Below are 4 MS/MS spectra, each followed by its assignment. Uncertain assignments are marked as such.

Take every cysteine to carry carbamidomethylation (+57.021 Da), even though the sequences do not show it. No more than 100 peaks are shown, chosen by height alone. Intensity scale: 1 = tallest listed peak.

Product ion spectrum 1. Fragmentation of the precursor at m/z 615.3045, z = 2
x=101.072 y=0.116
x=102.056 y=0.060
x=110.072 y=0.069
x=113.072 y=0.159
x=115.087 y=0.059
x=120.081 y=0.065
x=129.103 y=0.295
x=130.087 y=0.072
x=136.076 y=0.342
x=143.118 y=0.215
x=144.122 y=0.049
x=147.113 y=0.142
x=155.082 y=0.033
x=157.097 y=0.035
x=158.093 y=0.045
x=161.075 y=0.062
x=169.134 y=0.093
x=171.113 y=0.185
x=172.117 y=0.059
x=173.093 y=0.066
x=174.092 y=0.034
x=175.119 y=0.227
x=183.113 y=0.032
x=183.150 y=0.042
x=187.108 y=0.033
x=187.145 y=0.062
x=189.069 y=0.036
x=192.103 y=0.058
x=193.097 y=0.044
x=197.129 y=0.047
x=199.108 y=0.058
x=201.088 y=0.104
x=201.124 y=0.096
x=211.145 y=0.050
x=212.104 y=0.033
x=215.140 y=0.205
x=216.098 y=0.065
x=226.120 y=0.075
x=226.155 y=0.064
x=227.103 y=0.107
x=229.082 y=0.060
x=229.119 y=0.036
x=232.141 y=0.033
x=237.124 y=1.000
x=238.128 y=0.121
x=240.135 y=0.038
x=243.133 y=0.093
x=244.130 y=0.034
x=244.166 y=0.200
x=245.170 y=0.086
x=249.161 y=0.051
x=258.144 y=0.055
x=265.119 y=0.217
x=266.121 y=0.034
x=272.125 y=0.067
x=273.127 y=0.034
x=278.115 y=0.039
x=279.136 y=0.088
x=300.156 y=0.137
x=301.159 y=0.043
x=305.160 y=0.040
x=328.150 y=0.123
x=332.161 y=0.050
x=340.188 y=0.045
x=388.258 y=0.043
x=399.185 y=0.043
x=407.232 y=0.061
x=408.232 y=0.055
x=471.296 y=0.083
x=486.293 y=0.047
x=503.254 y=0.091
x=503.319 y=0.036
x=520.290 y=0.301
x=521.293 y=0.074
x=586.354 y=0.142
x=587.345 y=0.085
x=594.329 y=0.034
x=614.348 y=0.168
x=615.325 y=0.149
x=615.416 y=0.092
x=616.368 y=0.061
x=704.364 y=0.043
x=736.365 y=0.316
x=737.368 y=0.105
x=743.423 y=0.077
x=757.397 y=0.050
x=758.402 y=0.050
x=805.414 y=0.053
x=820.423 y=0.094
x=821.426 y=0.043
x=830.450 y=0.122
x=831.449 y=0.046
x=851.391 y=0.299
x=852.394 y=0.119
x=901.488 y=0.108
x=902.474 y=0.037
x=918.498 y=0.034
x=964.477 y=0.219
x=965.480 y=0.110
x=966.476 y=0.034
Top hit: no confident match

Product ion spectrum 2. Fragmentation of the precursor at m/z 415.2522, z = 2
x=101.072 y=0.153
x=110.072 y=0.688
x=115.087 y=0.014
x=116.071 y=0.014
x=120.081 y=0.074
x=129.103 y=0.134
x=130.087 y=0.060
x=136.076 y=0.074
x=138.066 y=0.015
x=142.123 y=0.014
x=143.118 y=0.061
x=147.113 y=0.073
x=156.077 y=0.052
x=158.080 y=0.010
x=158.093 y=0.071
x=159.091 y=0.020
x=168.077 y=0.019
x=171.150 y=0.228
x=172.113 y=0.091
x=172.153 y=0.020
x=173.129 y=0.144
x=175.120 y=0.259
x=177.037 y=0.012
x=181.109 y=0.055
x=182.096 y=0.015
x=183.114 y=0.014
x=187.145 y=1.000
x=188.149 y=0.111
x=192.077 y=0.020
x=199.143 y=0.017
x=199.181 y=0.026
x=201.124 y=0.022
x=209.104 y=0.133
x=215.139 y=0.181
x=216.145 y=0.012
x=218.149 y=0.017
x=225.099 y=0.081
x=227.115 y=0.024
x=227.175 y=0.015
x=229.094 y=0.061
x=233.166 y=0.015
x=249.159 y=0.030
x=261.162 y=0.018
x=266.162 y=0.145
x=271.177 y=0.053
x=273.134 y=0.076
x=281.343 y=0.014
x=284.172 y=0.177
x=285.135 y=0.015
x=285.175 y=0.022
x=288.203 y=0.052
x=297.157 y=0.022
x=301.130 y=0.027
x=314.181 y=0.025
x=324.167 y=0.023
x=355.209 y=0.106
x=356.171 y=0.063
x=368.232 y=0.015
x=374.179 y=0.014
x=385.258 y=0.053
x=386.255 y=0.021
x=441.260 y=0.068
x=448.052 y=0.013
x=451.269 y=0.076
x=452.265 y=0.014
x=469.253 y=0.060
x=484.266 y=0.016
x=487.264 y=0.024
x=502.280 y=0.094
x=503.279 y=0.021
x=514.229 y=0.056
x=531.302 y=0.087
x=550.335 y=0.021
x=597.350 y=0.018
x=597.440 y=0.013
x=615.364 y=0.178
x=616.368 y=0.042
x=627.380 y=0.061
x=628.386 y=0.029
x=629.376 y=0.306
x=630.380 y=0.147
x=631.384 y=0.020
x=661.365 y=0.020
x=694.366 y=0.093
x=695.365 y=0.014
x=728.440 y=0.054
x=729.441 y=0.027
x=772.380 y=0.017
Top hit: TLRGNLR [speculative, 35%]
Interpreted peaks:
y1+ 175.120
y2+ 288.203
y5+ 615.364
y6+ 728.440
b2+ 215.139
y1-NH3+ 158.093
y2-NH3+ 271.177
y4-H2O+ 441.260
a2+ 187.145
a2+ M+1 188.149
b2+ M+1 216.145
y5+ M+1 616.368
y6+ M+1 729.441

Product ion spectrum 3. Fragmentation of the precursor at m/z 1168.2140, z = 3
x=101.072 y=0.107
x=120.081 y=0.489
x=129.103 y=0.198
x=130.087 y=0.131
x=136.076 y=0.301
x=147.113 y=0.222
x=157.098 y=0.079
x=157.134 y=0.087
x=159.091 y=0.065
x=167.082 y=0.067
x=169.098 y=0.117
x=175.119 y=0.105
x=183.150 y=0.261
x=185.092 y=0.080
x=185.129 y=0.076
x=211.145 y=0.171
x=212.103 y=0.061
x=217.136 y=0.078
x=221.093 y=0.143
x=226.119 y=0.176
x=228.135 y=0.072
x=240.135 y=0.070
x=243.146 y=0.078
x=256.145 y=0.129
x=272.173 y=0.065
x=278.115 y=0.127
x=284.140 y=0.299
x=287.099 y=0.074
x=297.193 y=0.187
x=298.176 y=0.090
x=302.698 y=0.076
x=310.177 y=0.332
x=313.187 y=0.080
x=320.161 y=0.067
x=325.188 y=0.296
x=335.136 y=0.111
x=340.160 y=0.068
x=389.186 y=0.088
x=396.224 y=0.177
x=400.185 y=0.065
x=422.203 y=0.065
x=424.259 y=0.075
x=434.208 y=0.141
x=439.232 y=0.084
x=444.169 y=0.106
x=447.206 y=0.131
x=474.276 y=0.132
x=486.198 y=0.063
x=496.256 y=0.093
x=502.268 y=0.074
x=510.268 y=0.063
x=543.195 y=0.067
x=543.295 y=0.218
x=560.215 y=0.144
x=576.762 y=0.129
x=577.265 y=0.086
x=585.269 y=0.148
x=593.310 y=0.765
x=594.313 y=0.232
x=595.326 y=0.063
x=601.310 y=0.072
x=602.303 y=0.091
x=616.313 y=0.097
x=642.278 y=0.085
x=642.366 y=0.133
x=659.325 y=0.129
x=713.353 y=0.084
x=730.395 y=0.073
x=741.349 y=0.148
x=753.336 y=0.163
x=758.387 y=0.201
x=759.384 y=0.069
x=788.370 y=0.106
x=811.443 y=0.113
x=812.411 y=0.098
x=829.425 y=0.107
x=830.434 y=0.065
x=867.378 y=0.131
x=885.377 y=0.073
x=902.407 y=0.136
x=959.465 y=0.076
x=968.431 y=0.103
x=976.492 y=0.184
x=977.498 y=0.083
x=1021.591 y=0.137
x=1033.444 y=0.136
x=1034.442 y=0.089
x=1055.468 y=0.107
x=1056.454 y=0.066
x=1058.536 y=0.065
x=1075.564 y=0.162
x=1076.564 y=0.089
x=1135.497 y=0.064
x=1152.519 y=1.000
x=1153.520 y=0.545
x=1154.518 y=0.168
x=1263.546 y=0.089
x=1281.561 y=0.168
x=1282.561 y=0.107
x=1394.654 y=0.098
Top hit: not identified

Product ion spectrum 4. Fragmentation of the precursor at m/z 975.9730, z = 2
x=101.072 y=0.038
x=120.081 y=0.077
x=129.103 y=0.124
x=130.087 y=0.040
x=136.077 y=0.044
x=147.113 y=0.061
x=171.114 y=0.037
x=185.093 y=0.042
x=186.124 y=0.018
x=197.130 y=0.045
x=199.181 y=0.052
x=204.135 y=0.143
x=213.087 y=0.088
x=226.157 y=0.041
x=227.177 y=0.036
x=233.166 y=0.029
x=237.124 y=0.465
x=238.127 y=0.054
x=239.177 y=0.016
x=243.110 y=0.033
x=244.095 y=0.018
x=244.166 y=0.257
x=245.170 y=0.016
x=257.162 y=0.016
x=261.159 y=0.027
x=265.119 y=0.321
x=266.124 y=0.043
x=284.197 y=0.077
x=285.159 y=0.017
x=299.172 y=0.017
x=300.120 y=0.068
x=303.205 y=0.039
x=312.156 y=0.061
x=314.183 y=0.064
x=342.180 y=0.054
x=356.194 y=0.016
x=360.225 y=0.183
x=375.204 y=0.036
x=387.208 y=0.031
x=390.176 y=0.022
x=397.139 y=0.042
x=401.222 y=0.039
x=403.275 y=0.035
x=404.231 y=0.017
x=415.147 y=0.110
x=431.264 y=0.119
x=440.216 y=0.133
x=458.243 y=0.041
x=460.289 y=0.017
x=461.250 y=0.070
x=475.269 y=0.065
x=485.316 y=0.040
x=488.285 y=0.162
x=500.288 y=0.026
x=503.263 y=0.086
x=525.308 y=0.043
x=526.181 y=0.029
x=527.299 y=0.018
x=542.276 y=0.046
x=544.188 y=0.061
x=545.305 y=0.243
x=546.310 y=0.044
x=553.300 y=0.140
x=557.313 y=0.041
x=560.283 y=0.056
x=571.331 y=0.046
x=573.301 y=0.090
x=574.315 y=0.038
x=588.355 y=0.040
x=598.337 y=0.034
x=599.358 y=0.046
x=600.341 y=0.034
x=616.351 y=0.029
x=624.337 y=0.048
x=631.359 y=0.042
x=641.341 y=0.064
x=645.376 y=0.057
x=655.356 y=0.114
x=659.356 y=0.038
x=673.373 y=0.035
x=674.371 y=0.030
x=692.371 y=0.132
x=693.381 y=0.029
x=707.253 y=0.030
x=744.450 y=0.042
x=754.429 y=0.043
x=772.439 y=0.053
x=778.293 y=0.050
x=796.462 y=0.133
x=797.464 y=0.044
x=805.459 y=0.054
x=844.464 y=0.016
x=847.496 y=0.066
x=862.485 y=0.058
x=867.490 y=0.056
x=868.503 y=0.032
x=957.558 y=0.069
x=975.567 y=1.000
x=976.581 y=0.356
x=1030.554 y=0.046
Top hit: no peptide assigned

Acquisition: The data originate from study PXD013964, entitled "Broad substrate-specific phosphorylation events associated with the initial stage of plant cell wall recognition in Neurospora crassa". The sample was taken from Neurospora crassa. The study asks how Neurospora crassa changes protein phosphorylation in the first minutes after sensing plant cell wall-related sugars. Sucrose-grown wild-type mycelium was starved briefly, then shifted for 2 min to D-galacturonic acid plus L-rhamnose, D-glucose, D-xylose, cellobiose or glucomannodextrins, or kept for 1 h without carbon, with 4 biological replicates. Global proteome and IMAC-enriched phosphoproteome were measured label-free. enzyme=trypsin. The instrument was Q Exactive.